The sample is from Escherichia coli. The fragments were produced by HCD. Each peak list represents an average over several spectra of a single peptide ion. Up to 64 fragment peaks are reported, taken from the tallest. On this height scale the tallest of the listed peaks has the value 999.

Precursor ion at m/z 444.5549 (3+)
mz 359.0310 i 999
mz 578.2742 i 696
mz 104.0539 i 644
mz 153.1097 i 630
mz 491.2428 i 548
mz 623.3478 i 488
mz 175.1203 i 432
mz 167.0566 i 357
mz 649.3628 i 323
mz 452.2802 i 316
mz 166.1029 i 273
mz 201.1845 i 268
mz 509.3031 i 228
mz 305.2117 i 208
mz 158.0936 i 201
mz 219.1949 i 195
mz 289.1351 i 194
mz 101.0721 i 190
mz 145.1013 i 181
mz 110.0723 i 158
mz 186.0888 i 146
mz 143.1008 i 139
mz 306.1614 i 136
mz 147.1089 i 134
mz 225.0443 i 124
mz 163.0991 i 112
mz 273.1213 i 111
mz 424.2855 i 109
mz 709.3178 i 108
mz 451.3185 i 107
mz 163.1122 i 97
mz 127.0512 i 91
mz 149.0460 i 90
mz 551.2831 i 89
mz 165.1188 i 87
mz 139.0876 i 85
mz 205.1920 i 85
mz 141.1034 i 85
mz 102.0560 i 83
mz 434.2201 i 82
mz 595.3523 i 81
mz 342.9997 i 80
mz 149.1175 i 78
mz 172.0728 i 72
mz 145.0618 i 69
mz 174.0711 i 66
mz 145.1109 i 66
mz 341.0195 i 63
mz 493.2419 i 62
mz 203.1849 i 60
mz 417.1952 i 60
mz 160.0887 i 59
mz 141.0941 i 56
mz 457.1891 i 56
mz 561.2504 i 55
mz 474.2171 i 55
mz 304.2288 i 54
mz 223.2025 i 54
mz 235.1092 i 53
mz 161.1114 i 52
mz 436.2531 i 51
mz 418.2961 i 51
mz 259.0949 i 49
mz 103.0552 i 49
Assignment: [iTRAQ8plex]-FGNMSGQMR
ID confidence: 0.99
Mods: an iTRAQ 8-plex tag on the N-terminus
Elemental formula: C48[13C]7H90N17[15N]O16S2
Monoisotopic mass: 1330.6429 Da
Share of listed intensity explained: 48%
Bond coverage: 8 of 8
Matched peaks: imm. Q at 101.0721, imm. M at 104.0539, internal SG-H2O at 127.0512, internal SG at 145.0618, y1-NH3 at 158.0936, internal GN at 172.0728, y1 at 175.1203, internal GQ at 186.0888, internal SGQ at 273.1213, y2-NH3 at 289.1351, whole tag at 305.2117, y2 at 306.1614, y3-NH3 at 417.1952, a1 at 424.2855, y3 at 434.2201, b1 at 452.2802, y4-NH3 at 474.2171, y4 at 491.2428, b2 at 509.3031, y5-NH3 at 561.2504, y5 at 578.2742, a3 at 595.3523, b3 at 623.3478, y6 at 709.3178